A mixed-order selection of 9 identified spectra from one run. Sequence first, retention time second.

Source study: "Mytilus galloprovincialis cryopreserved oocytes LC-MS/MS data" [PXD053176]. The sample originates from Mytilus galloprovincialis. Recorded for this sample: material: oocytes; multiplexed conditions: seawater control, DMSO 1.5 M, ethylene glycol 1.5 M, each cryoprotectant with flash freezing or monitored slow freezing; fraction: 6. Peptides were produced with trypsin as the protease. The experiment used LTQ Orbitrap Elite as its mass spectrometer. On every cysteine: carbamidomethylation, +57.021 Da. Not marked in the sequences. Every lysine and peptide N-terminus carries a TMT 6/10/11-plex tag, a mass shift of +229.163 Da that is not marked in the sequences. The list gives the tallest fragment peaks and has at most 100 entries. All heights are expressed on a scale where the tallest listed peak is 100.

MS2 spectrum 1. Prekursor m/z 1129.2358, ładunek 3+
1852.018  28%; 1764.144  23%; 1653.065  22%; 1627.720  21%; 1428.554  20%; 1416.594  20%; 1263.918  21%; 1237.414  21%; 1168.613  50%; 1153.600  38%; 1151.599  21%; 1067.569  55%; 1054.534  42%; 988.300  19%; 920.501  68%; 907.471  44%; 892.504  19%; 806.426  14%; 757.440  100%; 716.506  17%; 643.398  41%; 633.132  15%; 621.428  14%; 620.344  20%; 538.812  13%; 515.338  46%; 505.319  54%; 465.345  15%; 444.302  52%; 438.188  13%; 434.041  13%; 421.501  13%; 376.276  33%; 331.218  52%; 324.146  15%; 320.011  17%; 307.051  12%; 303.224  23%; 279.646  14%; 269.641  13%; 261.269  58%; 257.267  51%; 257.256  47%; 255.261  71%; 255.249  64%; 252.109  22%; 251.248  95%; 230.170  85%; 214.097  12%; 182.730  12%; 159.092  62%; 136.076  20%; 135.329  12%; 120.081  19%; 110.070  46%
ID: TIAQNYFTIDNGEWHNVVFTWDEK
Confidence in the match: 99%
Annotated peaks: 110.07 = imm. H; 120.08 = imm. F; 136.08 = imm. Y; 159.09 = imm. W; 230.17 = tag ion; 252.11 = int. HN; 303.22 = a1; 324.15 = int. WH; 331.22 = b1; 376.28 = y1; 438.19 = int. WHN; 444.30 = b2; 505.32 = y2; 515.34 = b3; 620.34 = y3; 643.40 = b4; 757.44 = b5; 806.43 = y4; 892.50 = a6; 907.47 = y5; 920.50 = b6; 1054.53 = y6; 1067.57 = b7; 1151.60 = b8-NH3; 1153.60 = y7; 1168.61 = b8
Elution time: 179.0 minutes

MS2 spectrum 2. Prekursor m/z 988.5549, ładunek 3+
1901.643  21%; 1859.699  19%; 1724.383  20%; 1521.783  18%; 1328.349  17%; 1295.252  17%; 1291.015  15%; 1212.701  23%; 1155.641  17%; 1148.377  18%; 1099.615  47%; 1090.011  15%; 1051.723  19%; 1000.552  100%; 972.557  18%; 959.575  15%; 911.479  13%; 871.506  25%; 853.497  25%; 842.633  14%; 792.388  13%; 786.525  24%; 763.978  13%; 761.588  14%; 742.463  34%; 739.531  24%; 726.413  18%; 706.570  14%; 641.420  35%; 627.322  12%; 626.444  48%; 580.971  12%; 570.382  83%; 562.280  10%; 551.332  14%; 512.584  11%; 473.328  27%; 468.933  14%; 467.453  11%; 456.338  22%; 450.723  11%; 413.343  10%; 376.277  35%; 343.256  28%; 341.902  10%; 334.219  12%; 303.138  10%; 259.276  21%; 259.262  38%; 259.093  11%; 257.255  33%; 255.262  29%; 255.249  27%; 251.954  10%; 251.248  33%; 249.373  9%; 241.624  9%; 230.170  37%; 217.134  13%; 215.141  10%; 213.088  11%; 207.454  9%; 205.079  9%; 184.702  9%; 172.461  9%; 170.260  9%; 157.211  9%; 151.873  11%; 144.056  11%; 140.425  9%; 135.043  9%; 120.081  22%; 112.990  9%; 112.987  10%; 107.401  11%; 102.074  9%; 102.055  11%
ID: LLTGQEEVLELIANNPFPDAPPK
Confidence in the match: 95%
Annotated peaks: 102.06 = imm. E; 120.08 = imm. F; 230.17 = tag ion; 343.26 = b1; 376.28 = y1; 456.34 = b2; 473.33 = y2; 570.38 = y3; 641.42 = y4; 742.46 = b5; 853.50 = y6; 871.51 = b6; 972.56 = a7; 1000.55 = b7; 1099.62 = b8; 1212.70 = b9
Elution time: 205.9 minutes

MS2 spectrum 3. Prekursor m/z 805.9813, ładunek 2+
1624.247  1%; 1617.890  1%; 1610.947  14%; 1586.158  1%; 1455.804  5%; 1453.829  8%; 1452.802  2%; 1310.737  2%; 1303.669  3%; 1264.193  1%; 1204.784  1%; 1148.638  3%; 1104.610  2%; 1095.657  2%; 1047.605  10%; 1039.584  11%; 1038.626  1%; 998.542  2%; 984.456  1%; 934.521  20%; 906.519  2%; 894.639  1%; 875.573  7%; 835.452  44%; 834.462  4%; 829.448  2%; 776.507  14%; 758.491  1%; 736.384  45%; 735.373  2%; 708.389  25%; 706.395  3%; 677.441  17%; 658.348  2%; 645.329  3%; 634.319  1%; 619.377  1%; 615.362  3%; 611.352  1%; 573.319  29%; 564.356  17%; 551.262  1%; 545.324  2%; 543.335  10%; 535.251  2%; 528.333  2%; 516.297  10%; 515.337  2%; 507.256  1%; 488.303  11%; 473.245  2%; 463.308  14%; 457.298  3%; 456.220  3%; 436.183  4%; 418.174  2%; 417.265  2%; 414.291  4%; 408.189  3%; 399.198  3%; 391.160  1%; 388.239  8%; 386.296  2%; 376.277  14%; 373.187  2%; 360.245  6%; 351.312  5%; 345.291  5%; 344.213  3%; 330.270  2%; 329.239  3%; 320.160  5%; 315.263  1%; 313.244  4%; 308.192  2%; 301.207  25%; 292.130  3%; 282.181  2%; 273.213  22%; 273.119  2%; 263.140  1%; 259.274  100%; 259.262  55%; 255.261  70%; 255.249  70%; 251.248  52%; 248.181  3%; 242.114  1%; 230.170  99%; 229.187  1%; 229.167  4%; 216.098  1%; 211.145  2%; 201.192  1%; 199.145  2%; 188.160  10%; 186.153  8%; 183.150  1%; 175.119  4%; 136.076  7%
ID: ASGAGYVVLTSK
Confidence in the match: 99%
Annotated peaks: 136.08 = imm. Y; 216.10 = int. SGA; 230.17 = tag ion; 273.12 = int. SGAG; 273.21 = a1; 292.13 = int. AGY; 301.21 = b1; 320.16 = int. GYV; 360.25 = a2; 376.28 = y1; 388.24 = b2; 417.27 = a3; 463.31 = y2; 488.30 = a4; 516.30 = b4; 545.32 = a5; 564.36 = y3; 573.32 = b5; 677.44 = y4; 708.39 = a6; 736.38 = b6; 758.49 = y5-H2O; 776.51 = y5; 835.45 = b7; 875.57 = y6; 906.52 = a8; 934.52 = b8; 1047.61 = b9; 1095.66 = y8; 1610.95 = parent
Elution time: 107.3 minutes

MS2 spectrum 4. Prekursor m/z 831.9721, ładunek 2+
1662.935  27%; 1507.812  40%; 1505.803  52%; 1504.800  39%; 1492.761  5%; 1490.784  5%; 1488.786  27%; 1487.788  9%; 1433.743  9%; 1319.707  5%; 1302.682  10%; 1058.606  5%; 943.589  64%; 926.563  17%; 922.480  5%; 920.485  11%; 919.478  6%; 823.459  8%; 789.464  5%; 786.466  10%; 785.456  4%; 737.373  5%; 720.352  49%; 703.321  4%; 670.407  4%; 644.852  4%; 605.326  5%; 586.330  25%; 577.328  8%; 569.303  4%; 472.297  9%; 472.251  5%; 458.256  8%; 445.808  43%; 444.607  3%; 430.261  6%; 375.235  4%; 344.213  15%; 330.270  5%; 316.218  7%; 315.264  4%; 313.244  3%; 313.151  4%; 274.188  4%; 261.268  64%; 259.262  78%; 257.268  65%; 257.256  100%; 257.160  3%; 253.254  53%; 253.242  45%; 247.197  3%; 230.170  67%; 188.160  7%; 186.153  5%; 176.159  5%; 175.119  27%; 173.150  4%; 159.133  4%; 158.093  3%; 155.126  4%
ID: NNFDKPNTVR
Confidence in the match: 99%
Annotated peaks: 158.09 = y1-NH3; 175.12 = y1; 230.17 = tag ion; 257.16 = y2-NH3; 274.19 = y2; 313.15 = int. PNT; 316.22 = a1; 344.21 = b1; 375.24 = y3; 430.26 = a2; 458.26 = b2; 472.25 = y4-NH3; 472.30 = y6 2+; 569.30 = y5-NH3; 577.33 = a3; 586.33 = y5; 605.33 = b3; 644.85 = b7 2+; 670.41 = int. KPNT; 703.32 = b4-NH3; 720.35 = b4; 823.46 = parent-NH3 2+; 926.56 = y6-NH3; 943.59 = y6; 1058.61 = y7; 1662.94 = parent
Elution time: 69.0 minutes

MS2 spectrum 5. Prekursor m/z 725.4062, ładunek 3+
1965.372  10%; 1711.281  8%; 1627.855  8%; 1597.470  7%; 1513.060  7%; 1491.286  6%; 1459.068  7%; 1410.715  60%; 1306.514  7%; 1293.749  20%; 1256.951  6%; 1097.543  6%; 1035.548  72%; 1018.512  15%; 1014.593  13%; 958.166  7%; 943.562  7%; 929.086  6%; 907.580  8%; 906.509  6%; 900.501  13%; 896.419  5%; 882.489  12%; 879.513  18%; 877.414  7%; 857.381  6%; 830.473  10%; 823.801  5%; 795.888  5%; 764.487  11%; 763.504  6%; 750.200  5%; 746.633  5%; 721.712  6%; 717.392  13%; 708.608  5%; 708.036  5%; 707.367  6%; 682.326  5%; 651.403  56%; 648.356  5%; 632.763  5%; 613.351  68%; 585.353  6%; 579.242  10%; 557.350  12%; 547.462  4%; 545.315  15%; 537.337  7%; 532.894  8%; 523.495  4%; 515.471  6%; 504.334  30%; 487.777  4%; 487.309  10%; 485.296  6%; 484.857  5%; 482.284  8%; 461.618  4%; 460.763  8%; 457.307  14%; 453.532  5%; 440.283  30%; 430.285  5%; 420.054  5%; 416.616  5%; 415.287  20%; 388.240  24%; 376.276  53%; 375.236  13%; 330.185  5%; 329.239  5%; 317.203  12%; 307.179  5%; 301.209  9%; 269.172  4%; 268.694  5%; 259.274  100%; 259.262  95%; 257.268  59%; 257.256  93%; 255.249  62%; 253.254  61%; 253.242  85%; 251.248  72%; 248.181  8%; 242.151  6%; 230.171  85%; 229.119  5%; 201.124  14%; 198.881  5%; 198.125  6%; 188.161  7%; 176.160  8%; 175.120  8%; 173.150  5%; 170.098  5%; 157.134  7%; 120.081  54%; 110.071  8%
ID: ARPPPGDDFIDIFQK
Confidence in the match: 99%
Annotated peaks: 120.08 = imm. F; 230.17 = tag ion; 269.17 = b3-NH3 2+; 301.21 = b1; 317.20 = b4-H2O 2+; 376.28 = y1; 440.28 = b2-NH3; 457.31 = b2; 460.76 = b7 2+; 487.31 = y2-NH3; 504.33 = y2; 537.34 = b3-NH3; 579.24 = int. PPPGDD; 648.36 = b10 2+; 651.40 = b4; 764.49 = y4; 879.51 = y5; 1018.51 = b8-NH3; 1035.55 = b8; 1410.72 = b11
Elution time: 141.0 minutes

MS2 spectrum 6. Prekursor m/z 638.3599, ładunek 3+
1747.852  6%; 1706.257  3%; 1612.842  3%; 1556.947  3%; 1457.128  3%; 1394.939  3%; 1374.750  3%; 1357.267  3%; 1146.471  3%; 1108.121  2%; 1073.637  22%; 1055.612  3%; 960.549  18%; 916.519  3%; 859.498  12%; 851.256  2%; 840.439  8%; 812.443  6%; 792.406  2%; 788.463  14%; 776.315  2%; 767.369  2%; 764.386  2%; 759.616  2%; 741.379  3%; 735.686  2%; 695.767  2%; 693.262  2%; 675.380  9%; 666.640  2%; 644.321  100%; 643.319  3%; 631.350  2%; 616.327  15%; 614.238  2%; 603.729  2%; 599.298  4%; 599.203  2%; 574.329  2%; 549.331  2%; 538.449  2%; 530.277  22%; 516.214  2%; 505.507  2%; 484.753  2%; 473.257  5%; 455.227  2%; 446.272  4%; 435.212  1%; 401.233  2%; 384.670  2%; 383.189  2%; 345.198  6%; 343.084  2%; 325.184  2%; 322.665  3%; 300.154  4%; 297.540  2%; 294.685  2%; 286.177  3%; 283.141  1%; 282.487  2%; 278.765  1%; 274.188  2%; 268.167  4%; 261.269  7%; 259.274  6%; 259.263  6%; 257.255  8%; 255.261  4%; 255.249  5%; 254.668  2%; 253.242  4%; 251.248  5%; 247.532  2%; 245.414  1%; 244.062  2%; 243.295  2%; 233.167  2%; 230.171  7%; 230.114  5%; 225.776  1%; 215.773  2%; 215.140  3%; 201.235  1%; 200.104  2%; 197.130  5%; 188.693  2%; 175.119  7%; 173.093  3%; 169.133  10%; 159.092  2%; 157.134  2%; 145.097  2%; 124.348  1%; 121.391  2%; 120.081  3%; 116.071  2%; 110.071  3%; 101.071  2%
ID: DQGNPVLTAITQATVR
Confidence in the match: 99%
Annotated peaks: 101.07 = imm. Q; 145.10 = int. TA-CO; 169.13 = int. PV-CO; 173.09 = int. TA; 175.12 = y1; 197.13 = int. PV; 200.10 = int. QA; 215.14 = int. LT; 230.11 = int. TQ; 230.17 = tag ion; 268.17 = int. LTA-H2O; 274.19 = y2; 286.18 = int. LTA; 345.20 = b1; 446.27 = y4; 473.26 = b2; 530.28 = b3; 574.33 = y5; 616.33 = a4; 644.32 = b4; 675.38 = y6; 741.38 = b5; 788.46 = y7; 812.44 = a6; 840.44 = b6; 859.50 = y8; 960.55 = y9; 1055.61 = y10-H2O; 1073.64 = y10
Elution time: 148.7 minutes

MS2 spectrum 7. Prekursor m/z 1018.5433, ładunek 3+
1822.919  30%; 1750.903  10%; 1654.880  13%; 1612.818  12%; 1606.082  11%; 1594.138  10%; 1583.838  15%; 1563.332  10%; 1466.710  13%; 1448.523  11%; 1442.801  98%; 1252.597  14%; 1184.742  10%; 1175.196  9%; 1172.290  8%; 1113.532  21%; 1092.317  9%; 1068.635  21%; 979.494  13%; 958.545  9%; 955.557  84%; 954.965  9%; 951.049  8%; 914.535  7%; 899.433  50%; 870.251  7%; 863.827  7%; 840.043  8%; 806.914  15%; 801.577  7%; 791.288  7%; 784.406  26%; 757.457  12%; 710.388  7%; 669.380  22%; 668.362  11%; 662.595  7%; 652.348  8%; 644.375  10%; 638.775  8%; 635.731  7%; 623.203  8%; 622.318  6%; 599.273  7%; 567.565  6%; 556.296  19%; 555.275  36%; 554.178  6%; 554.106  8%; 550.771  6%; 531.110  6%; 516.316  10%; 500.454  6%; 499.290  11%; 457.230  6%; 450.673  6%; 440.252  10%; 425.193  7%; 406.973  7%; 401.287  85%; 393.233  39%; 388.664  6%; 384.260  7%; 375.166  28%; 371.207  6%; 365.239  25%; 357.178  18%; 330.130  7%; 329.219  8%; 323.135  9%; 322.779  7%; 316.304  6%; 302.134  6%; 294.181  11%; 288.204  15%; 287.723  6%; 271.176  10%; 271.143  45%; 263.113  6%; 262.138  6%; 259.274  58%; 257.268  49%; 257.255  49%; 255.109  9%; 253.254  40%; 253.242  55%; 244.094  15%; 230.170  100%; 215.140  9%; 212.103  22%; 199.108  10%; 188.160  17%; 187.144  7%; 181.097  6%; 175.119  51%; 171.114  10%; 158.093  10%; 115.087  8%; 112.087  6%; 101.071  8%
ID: YYLDDVDRLTQPNYLPTLQDILR
Confidence in the match: 99%
Annotated peaks: 101.07 = imm. Q; 112.09 = imm. R-NH3; 158.09 = y1-NH3; 171.11 = int. PT-CO; 175.12 = y1; 181.10 = int. PT-H2O; 187.14 = int. LT-CO; 199.11 = int. PT; 212.10 = int. PN; 215.14 = int. LT; 230.17 = tag ion; 244.09 = int. QD; 271.18 = y2-NH3; 288.20 = y2; 330.13 = int. DDV; 357.18 = int. LQD; 365.24 = a1; 375.17 = int. PNY; 384.26 = y3-NH3; 393.23 = b1; 401.29 = y3; 440.25 = int. LTQP; 499.29 = y4-NH3; 516.32 = y4; 555.28 = int. PTLQD; 556.30 = b2; 644.38 = y5; 668.36 = int. PTLQDI; 669.38 = b3; 757.46 = y6; 784.41 = b4; 899.43 = b5; 955.56 = y8; 1068.64 = y9; 1113.53 = b7; 1252.60 = b8-NH3; 1442.80 = y12; 1654.88 = y14-NH3; 1822.92 = b13
Elution time: 192.0 minutes

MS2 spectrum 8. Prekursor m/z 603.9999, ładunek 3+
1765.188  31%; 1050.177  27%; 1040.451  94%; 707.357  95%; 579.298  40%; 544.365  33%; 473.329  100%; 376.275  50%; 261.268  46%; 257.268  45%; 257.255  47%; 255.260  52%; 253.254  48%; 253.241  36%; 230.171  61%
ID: SFDQMSDLLAPK
Confidence in the match: 99%
Annotated peaks: 230.17 = tag ion; 376.28 = y1; 473.33 = y2; 544.37 = y3; 579.30 = b3; 707.36 = b4; 1040.45 = b7
Elution time: 149.4 minutes

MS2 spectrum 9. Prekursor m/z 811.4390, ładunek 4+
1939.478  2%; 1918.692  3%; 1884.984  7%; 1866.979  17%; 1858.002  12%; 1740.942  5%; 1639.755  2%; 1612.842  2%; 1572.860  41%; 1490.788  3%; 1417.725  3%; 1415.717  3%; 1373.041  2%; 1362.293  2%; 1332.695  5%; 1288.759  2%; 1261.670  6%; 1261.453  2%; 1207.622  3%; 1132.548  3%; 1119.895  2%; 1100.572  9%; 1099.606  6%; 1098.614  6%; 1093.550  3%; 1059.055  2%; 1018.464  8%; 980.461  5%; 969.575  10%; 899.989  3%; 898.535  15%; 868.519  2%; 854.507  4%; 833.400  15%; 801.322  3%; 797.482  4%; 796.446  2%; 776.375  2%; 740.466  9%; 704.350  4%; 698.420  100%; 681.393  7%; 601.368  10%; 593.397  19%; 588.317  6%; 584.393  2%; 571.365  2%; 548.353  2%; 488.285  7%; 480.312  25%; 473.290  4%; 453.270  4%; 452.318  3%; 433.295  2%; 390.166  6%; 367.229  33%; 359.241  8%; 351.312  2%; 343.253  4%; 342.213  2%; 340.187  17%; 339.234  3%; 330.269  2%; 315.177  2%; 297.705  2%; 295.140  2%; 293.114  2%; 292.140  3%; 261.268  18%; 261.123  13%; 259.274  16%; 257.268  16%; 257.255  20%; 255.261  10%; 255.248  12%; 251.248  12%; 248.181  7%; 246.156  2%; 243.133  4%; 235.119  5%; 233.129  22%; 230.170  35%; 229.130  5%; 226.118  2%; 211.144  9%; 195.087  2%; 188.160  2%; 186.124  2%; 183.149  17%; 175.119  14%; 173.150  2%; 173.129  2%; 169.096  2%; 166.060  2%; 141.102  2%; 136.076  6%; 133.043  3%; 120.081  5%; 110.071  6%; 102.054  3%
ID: HILFGGMDKDPAGSPYEASIPIELAR
Confidence in the match: 99%
Annotated peaks: 102.05 = imm. E; 110.07 = imm. H; 120.08 = imm. F; 136.08 = imm. Y; 141.10 = int. PA-CO; 169.10 = int. PA; 175.12 = y1; 183.15 = int. IP-CO; 211.14 = int. IP; 226.12 = int. PAG; 229.13 = y2-NH3; 230.17 = tag ion; 233.13 = int. PY-CO; 243.13 = int. IE; 246.16 = y2; 261.12 = int. PY; 293.11 = int. YE; 339.23 = a1; 340.19 = int. PIE; 342.21 = y3-NH3; 359.24 = y3; 367.23 = b1; 390.17 = int. PYE; 452.32 = a2; 453.27 = int. IPIE; 473.29 = int. DK; 480.31 = b2; 488.29 = y4; 588.32 = int. DKD; 593.40 = b3; 601.37 = y5; 681.39 = y6-NH3; 698.42 = y6; 740.47 = b4; 797.48 = b5; 854.51 = b6; 898.54 = y8; 969.58 = y9; 1098.61 = y10; 1100.57 = b8; 1207.62 = b19-H2O 2+; 1261.67 = y11; 1490.79 = b24-NH3 2+; 1572.86 = b10; 1740.94 = b12; 1866.98 = b14-H2O; 1884.98 = b14
Elution time: 147.1 minutes